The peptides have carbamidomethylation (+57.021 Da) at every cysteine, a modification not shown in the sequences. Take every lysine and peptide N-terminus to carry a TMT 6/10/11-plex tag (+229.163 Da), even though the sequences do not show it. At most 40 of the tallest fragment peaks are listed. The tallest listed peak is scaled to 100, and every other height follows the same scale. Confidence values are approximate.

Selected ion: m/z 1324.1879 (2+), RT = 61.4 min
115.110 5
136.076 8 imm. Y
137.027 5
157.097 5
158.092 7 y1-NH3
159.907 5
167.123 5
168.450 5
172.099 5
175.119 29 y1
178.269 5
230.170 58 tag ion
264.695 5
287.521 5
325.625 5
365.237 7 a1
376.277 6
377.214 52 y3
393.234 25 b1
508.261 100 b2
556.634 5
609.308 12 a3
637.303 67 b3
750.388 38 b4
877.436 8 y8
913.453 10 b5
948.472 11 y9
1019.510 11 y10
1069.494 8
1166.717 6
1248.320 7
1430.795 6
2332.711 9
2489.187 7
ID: YDELYSSLTTLLAAGSQLDTTR (prob. 90%)
Molecular formula: C113[13C]4H188N27[15N]O41
Theoretical neutral mass: 2646.3591 Da
Error: +0.8 ppm
Intensity explained: 80%
Bonds covered: 10 of 21
Protein: E3 ubiquitin-protein ligase UBR4 (Ubr4, A2AN08)
Residues: 963-984
Taxon: Mus musculus
Measured neutral mass: 2646.361 Da

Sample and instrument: Sample species: Mus musculus. Proteome profiling of tibialis anterior muscle from wild-type C57BL/6 mice and two dystrophin-deficient Duchenne muscular dystrophy models (mdx and mdx52) at three ages, with three mice per group. Each age was analysed as one TMT10 set containing all three genotypes, then fractionated by peptide isoelectric focusing. The sample: strain: C57BL/6 background; material: tibialis anterior muscle; health: mixed: healthy and Duchenne muscular dystrophy models; multiplexed genotypes: wild type, mdx, mdx52 (3 mice each); fraction: IEF fraction 10. Protein digestion was performed with trypsin. Instrument: Q Exactive, HCD.